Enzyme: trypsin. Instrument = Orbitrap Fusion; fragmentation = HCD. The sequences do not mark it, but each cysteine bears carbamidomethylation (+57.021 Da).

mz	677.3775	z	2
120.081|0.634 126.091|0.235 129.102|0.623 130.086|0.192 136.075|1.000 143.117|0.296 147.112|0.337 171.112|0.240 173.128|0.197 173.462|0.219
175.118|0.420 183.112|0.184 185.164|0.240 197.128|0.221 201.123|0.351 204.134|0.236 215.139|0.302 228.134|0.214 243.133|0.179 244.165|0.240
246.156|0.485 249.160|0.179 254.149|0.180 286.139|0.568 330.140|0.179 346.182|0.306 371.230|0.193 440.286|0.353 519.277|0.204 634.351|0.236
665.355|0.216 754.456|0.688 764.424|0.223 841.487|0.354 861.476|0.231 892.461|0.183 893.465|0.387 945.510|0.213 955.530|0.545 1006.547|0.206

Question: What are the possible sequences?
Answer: IGDINSPVLVGGGR (prob. 0.99)

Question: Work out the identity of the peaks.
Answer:
- 143.117: a2
- 171.112: b2
- 175.118: y1
- 286.139: b3
- 346.182: y4
- 754.456: y8
- 841.487: y9
- 955.530: y10